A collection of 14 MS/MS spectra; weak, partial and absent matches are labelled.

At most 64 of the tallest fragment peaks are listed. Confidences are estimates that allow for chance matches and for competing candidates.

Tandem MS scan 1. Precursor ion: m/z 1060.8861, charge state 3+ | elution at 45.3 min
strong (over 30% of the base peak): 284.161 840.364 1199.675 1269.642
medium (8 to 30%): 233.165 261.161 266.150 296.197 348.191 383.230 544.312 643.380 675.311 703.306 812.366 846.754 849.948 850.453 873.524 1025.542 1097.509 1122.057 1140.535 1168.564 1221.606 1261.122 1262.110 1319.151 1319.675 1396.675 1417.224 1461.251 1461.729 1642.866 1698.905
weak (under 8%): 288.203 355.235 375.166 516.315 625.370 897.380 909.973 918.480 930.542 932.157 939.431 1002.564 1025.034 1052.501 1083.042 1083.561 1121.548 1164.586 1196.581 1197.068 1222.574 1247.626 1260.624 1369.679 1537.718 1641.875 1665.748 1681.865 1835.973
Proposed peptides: {"FLSPVVPNYDNVHPNYH[Carbamidomethyl]KEPFLQQLK": "20%", "FLSPVVPNYDNVHPNYHK[Carbamidomethyl]EPFLQQLK": "15%", "another sequence or form": "65%"}
Peak annotations, assuming the first: 1269.64 (y20++), 284.16 (int(SPV)), 233.17 (a2), 1698.91 (y13), 1261.12 (y20-NH3++), 873.52 (y7), 261.16 (b2), 296.20 (int(PVV)), 383.23 (int(SPVV)), 1319.15 (y21++), 850.45 (y13++ M+1), 348.19 (b3), 849.95 (y13++), 544.31 (b5), 703.31 (int(PNYDNV)), 1025.54 (y16++ M+1), 266.15 (int(SPV-H2O)), 1417.22 (y23++), 643.38 (b6), 516.32 (y4), 1260.62 (y20-H2O++), 1835.97 (y14), 375.17 (int(PNY)), 1025.03 (y16++), 918.48 (y14++), 1002.56 (y8), 625.37 (b6-H2O), 1681.87 (y13-NH3), 909.97 (y14-NH3++)

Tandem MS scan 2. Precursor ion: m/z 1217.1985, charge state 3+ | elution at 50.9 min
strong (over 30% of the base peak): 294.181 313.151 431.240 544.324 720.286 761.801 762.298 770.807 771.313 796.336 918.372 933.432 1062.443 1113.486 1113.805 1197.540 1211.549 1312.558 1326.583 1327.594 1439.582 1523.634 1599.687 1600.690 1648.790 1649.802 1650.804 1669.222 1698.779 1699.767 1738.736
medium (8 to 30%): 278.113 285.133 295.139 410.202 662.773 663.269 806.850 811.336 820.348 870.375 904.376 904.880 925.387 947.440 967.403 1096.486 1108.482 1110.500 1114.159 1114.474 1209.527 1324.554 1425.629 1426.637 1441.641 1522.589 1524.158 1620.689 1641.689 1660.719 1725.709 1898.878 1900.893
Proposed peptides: {"SPQPPVEEEDEHFDDTVVC[Propionamide]LDTYNC[Carbamidomethyl]DLHFK": "40%", "another sequence or form": "60%"}
Peak annotations: 1600.69 (y12 M+1), 1599.69 (y12), 1312.56 (y10), 1698.78 (y13), 544.32 (y4), 1197.54 (y9), 1669.22 (y27++), 313.15 (b3), 431.24 (y3), 933.43 (y7), 918.37 (b16-NH3++), 294.18 (y2), 1426.64 (y11 M+1), 1425.63 (y11), 1096.49 (y8), 295.14 (b3-H2O), 1660.72 (y27-NH3++), 967.40 (b17-H2O++), 1620.69 (y26++), 1898.88 (y15), 410.20 (b4), 1108.48 (b10)

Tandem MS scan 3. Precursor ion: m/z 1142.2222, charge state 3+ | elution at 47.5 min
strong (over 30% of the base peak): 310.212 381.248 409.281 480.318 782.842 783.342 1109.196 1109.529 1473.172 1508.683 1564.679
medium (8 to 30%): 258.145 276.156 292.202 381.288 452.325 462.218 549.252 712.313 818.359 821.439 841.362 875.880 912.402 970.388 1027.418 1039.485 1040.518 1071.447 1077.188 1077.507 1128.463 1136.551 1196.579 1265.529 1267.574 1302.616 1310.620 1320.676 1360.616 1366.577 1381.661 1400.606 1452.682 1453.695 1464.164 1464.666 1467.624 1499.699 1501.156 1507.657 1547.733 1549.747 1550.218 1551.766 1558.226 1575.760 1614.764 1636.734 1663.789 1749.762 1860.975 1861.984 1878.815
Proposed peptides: {"VPLVAPEDLRDDIIENAPTTH[Carbamidomethyl]TEEYSGEEK": "50%", "VPLVAPEDLRDDIIENAPTTHTE[Carbamidomethyl]EYSGEEK": "25%", "another sequence or form": "25%"}
Peak annotations, assuming the first: 310.21 (b3), 1109.53 (y29+++ M+1), 1473.17 (y25++), 1564.68 (y13), 1508.68 (y26++), 381.25 (int(PLVA)), 783.34 (y13++ M+1), 782.84 (y13++), 480.32 (b5), 1109.20 (y29+++), 409.28 (b4), 1302.62 (y22++), 1464.67 (y25-NH3++), 1265.53 (y10), 1071.45 (y9), 1558.23 (y27++), 381.29 (a4), 1861.98 (b17 M+1), 841.36 (y7), 1136.55 (parent-NH3+++), 712.31 (y6), 1614.76 (y28++), 549.25 (y5), 1860.98 (b17), 452.33 (a5), 1366.58 (y11), 258.15 (y2-H2O), 818.36 (y14++), 1499.70 (y26-H2O++), 1464.16 (y25-H2O++), 276.16 (y2), 462.22 (y4), 1467.62 (y12), 821.44 (b8), 970.39 (y8), 1878.82 (y16), 1749.76 (y15), 292.20 (b3-H2O), 1320.68 (b12)

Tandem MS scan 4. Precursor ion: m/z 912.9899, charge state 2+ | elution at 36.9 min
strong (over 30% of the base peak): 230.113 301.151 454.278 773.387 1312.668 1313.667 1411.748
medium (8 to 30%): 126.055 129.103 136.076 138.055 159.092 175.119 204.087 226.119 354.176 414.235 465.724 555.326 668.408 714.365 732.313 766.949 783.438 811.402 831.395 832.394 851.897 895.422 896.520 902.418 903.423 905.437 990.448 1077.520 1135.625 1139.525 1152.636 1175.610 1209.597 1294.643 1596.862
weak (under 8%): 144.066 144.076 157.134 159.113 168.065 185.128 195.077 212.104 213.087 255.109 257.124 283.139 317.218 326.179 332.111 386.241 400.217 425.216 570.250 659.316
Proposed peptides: {"TQAIVC[Carbamidomethyl]QQLDLTH[Carbamidomethyl]LK": "50%", "another sequence or form": "50%"}
Peak annotations: 301.15 (b3), 230.11 (b2), 1411.75 (y11), 1313.67 (y10 M+1), 1312.67 (y10), 454.28 (y3), 555.33 (y4), 896.52 (y7), 414.24 (b4), 1152.64 (y9), 129.10 (y1-H2O), 783.44 (y6), 668.41 (y5), 386.24 (a4), 257.12 (int(QQ)), 157.13 (int(AI-CO)), 213.09 (b2-NH3), 283.14 (b3-H2O), 185.13 (int(AI)), 212.10 (b2-H2O)

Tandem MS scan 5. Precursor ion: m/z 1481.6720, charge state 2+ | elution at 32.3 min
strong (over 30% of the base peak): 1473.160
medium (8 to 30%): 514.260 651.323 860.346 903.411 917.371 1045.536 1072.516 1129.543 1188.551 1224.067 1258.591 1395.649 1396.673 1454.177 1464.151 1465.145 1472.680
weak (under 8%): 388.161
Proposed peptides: {"SNWEAGNTFTC[Carbamidomethyl]SVLHEGLH[Carbamidomethyl]NHHTEK": "20%", "SNWEAGNTFTC[Carbamidomethyl]SVLHEGLHNH[Carbamidomethyl]HTEK": "10%", "another sequence or form": "70%"}
Peak annotations, assuming the first: 1473.16 (parent-NH3++), 1395.65 (y11), 514.26 (y4), 1072.52 (y8), 651.32 (y5), 1258.59 (y10), 1129.54 (y9), 860.35 (b8), 388.16 (b3)

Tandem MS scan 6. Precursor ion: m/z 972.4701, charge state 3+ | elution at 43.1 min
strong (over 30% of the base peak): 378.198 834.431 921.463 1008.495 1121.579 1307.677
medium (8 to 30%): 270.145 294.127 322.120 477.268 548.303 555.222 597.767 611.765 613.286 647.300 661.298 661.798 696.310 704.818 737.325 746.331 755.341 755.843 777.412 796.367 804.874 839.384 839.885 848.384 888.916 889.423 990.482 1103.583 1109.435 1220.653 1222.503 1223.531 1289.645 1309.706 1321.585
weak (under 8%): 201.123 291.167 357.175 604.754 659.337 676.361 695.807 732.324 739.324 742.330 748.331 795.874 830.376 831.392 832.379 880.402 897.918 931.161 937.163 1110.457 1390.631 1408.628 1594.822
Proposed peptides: {"FC[Propionamide]KYEHDDIVSTVSVLSSGTQAVSGSK": "40%", "another sequence or form": "60%"}
Peak annotations: 1008.50 (y11), 1121.58 (y12), 921.46 (y10), 1307.68 (y14), 834.43 (y9), 378.20 (y4), 661.80 (b10++ M+1), 839.89 (b14-NH3++), 661.30 (b10++), 548.30 (y6), 555.22 (b8++), 1321.59 (b10), 1220.65 (y13), 839.38 (b14-H2O++), 477.27 (y5), 611.77 (b9++), 746.33 (b12-H2O++), 990.48 (y11-H2O), 1222.50 (b9), 755.84 (b12++ M+1), 796.37 (b13-NH3++), 704.82 (b11++), 322.12 (b2), 755.34 (b12++), 777.41 (y8), 613.29 (b4), 889.42 (b15-NH3++), 1109.44 (b8), 294.13 (a2), 848.38 (b14++), 888.92 (b15-H2O++), 1103.58 (y12-H2O), 804.87 (b13++), 696.31 (b11-NH3++), 1408.63 (b11), 795.87 (b13-H2O++), 676.36 (y7), 695.81 (b11-H2O++), 1594.82 (y17), 201.12 (int(TV)), 659.34 (y7-NH3), 742.33 (b5), 897.92 (b15++), 291.17 (y3)

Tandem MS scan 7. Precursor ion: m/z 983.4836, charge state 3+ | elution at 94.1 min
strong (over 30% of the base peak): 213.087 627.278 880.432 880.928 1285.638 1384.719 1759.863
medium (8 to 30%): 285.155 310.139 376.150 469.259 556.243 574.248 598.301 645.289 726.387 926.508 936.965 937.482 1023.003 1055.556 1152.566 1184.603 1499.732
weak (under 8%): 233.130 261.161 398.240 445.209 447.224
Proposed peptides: {"[Formyl]-SPPYTAFLGNLPYDVTEESIKEFFR": "90%"}
Peak annotations: 880.93 (y14++ M+1), 1759.86 (y14), 880.43 (y14++), 627.28 (b6-H2O), 1285.64 (y10), 213.09 (b2), 1384.72 (y11), 376.15 (int(PYD)), 1184.60 (y9), 285.16 (int(LGN)), 556.24 (b5-H2O), 1499.73 (y12), 936.97 (y15++), 645.29 (b6), 574.25 (b5), 310.14 (b3), 469.26 (y3), 1055.56 (y8), 726.39 (y5), 1152.57 (y19++), 926.51 (y7), 598.30 (y4), 398.24 (int(LGNL)), 261.16 (int(FL))

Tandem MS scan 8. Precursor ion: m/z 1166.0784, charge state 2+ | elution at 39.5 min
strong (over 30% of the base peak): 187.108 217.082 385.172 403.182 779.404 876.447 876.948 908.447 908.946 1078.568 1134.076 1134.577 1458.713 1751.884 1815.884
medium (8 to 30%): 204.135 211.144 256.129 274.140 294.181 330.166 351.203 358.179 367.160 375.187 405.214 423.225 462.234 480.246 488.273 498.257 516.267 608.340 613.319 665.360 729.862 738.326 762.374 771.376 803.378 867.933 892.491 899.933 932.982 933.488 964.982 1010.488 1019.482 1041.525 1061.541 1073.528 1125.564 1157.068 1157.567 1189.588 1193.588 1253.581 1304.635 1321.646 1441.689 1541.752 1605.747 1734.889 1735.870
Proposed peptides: {"SVSELPIM[Oxidation]HQDWLNGK[Carbamidomethyl]EFK": "40%", "SVSELPIM[Oxidation]HQDWLNGKE[Carbamidomethyl]FK": "25%", "SVSELPIM[Oxidation]HQDWLNGKEFK[Carbamidomethyl]": "5%", "another sequence or form": "30%"}
Peak annotations, assuming the first: 1134.58 (parent-CH4SO++ M+1), 908.95 (y14++ M+1), 876.95 (y14-CH4SO++ M+1), 385.17 (b4-H2O), 1134.08 (parent-CH4SO++), 908.45 (y14++), 876.45 (y14-CH4SO++), 1751.88 (y14-CH4SO), 1458.71 (y11), 403.18 (b4), 779.40 (y6), 1078.57 (y8), 187.11 (b2), 217.08 (int(SE)), 1815.88 (y14), 665.36 (y5), 892.49 (y7), 1321.65 (y10), 358.18 (int(PIM[Oxidation])), 1193.59 (y9), 498.26 (b5-H2O), 330.17 (int(SEL)), 608.34 (y4), 274.14 (b3), 933.49 (y15-CH4SO++ M+1), 1541.75 (y12-CH4SO), 294.18 (y2), 1157.57 (parent-NH3++), 256.13 (b3-H2O), 516.27 (b5), 405.21 (y3-H2O), 488.27 (a5), 1605.75 (y12), 771.38 (y12-CH4SO++), 462.23 (int(K[Carbamidomethyl]EF)), 423.23 (y3), 738.33 (int(PIM[Oxidation]HQD)), 932.98 (y15-CH4SO++), 1304.64 (y10-NH3), 1253.58 (b11), 964.98 (y15++), 1189.59 (b11-CH4SO), 803.38 (y12++), 899.93 (y14-NH3++), 1010.49 (b9), 613.32 (b6), 729.86 (y11++), 762.37 (y6-NH3), 1441.69 (y11-NH3), 1061.54 (y8-NH3), 211.14 (int(LP)), 375.19 (a4), 1019.48 (b17++), 1157.07 (parent-H2O++)

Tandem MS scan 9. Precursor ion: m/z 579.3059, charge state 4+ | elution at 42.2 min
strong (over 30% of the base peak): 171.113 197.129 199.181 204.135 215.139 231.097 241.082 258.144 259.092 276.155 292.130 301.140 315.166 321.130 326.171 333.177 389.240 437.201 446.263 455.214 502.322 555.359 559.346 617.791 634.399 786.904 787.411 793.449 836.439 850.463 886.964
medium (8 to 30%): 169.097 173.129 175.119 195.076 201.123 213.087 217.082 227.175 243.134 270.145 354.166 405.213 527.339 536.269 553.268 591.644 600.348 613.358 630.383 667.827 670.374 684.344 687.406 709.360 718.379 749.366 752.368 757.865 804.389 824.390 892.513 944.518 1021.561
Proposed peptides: {"GLEEITVHNK[Carbamidomethyl]DEVYQILEK": "35%", "GLEEITVHNKD[Carbamidomethyl]EVYQILEK": "20%", "GLEEITVH[Carbamidomethyl]NKDEVYQILEK": "10%", "GLEEITVHNKDE[Carbamidomethyl]VYQILEK": "5%", "another sequence or form": "30%"}
Peak annotations, assuming the first: 171.11 (b2), 787.41 (y12++ M+1), 793.45 (y6), 786.90 (y12++), 502.32 (y4), 389.24 (y3), 258.14 (y2-H2O), 886.96 (y14++), 836.44 (y13++), 276.16 (y2), 718.38 (y11++), 405.21 (int(YQI)), 630.38 (y5), 613.36 (y5-NH3), 591.64 (y14+++), 892.51 (y7), 1021.56 (y8), 752.37 (b13-H2O++)

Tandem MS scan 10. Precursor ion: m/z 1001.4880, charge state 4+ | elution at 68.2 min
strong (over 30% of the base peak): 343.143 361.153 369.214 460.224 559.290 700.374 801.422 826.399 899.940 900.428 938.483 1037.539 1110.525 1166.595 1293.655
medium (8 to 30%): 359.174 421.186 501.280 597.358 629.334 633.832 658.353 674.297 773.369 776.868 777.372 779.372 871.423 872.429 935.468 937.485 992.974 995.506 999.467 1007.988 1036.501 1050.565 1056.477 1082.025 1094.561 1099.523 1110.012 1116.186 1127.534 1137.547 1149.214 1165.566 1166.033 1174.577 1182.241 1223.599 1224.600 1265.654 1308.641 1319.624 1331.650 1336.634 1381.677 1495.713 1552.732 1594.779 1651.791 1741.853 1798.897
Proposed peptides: {"VTC[Carbamidomethyl]VVVDISKDDPEVQFSWFVD[Carbamidomethyl]DVEVHTAQTQPR": "35%", "VTC[Carbamidomethyl]VVVDISKDDPEVQFSWFVDD[Carbamidomethyl]VEVHTAQTQPR": "35%", "another sequence or form": "30%"}
Peak annotations, assuming the first: 938.48 (y8), 801.42 (y7), 1037.54 (y9), 1166.60 (y10), 460.22 (b4), 700.37 (y6), 343.14 (b3-H2O), 361.15 (b3), 899.94 (y15++), 559.29 (b5), 826.40 (y14++), 992.97 (y16++), 1036.50 (y17++), 1552.73 (y13), 629.33 (y5), 1651.79 (y14), 1110.01 (y18++), 1331.65 (b12), 1265.65 (y11), 777.37 (y13++ M+1), 1165.57 (y19-NH3++), 501.28 (y4), 1336.63 (y22++), 776.87 (y13++), 1223.60 (y20++), 359.17 (int(C[Carbamidomethyl]VV)), 658.35 (b6), 1798.90 (y15), 779.37 (b14++), 421.19 (int(FSW))

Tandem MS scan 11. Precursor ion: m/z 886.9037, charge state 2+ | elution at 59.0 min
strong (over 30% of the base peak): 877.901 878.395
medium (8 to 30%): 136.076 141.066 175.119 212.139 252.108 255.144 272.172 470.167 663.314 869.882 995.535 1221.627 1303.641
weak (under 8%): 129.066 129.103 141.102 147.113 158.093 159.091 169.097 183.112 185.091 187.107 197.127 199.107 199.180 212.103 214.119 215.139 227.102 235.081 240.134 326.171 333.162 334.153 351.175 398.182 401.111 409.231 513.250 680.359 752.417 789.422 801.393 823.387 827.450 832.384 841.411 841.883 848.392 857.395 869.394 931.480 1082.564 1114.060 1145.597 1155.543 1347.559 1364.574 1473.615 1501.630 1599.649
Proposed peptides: {"QGFDFLC[Carbamidomethyl]MPVFHPR plus a sodium ion in place of a proton (+21.982 Da), site not determined": "35%", "another sequence or form": "65%"}
Peak annotations: 878.40 (parent-NH3++), 877.90 (parent-H2O++), 470.17 (b4), 272.17 (y2), 1303.64 (y10), 175.12 (y1), 255.14 (y2-NH3), 1501.63 (b12), 1347.56 (b11-NH3), 1364.57 (b11), 752.42 (y6), 409.23 (y3), 197.13 (int(PV)), 333.16 (b3), 158.09 (a2)

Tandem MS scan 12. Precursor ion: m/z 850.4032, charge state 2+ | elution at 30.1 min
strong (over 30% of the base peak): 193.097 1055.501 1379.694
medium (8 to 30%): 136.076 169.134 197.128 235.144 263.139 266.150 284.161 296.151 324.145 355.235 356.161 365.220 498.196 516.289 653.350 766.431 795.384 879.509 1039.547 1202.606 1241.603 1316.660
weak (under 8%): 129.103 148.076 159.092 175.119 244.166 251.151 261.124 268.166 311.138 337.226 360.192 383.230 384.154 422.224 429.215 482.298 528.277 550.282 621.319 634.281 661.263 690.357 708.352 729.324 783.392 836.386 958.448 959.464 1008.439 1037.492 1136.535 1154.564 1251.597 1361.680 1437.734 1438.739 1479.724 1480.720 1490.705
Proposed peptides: {"[Carbamidomethyl]-YYNYC[Carbamidomethyl]LIHNVQR": "85%", "another sequence or form": "15%"}
Peak annotations: 193.10 (a1), 356.16 (a2), 653.35 (y5), 136.08 (imm. Y), 1039.55 (y8), 1316.66 (y10), 766.43 (y6), 1202.61 (y9), 516.29 (y4), 879.51 (y7), 498.20 (b3), 384.15 (b2), 175.12 (y1), 1480.72 (y11 M+1), 661.26 (b4), 1479.72 (y11)

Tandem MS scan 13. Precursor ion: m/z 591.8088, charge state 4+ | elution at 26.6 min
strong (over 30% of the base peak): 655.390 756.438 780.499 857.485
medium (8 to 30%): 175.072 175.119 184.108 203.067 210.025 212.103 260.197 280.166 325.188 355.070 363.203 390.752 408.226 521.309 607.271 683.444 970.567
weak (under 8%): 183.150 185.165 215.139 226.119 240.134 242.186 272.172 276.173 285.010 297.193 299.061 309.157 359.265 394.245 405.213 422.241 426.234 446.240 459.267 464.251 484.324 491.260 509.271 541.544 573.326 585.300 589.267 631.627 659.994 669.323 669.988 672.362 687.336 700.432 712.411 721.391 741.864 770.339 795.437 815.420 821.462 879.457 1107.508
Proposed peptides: {"SDFKEYEKEQDK[Carbamidomethyl]PPNLVLK": "20%", "SDFKEYEK[Carbamidomethyl]EQDKPPNLVLK": "20%", "SDFKEYE[Carbamidomethyl]KEQDKPPNLVLK": "10%", "SDFKEYEKE[Carbamidomethyl]QDKPPNLVLK": "10%", "another sequence or form": "40%"}
Peak annotations, assuming the first: 780.50 (y7), 683.44 (y6), 260.20 (y2), 203.07 (b2), 390.75 (y7++), 607.27 (b5), 175.07 (a2), 359.27 (y3), 721.39 (y17+++), 589.27 (b5-H2O), 669.32 (b16+++), 242.19 (y2-H2O), 770.34 (b6), 631.63 (b15+++), 672.36 (y16+++)

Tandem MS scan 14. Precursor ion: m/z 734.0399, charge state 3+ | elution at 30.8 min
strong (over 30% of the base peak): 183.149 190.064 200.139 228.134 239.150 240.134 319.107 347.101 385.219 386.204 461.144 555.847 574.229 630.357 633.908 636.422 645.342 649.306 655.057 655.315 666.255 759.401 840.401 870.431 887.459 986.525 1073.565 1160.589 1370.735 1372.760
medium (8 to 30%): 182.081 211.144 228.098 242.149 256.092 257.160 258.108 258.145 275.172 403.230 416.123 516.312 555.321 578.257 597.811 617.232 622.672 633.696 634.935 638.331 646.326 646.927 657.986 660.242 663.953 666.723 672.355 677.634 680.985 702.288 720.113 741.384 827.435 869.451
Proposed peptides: {"[Carbamidomethyl]-C[Carbamidomethyl]ENIQKPLSSVQENIQQK": "75%", "another sequence or form": "25%"}
Peak annotations: 461.14 (b3), 574.23 (b4), 887.46 (y7), 1370.74 (y12), 870.43 (y7-NH3), 347.10 (b2), 319.11 (a2), 759.40 (y6), 190.06 (a1), 1160.59 (y10), 630.36 (y5), 385.22 (y3-H2O), 386.20 (y3-NH3), 1073.57 (y9), 183.15 (int(PL-CO)), 200.14 (int(NI-CO)), 228.13 (int(NI)), 986.53 (y8), 403.23 (y3), 211.14 (int(PL)), 702.29 (b5), 242.15 (int(IQ)), 275.17 (y2), 258.15 (y2-NH3), 741.38 (y6-H2O), 257.16 (y2-H2O), 258.11 (int(QE)), 516.31 (y4), 869.45 (y7-H2O)

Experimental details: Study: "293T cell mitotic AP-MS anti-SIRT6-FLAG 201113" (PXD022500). The sample material stems from Homo sapiens. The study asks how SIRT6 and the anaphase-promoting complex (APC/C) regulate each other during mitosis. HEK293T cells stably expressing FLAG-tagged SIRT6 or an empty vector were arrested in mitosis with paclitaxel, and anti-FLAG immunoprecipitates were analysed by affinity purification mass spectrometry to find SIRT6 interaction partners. Experimental condition: strain: HEK293T; material: cells; treatment: paclitaxel (mitotic arrest); time: mitosis; medium: DMEM with 10% fetal bovine serum; extract: anti-FLAG immunoprecipitation, in-gel digest. Proteins were digested with trypsin. Fragmentation: HCD; instrument: Q Exactive HF.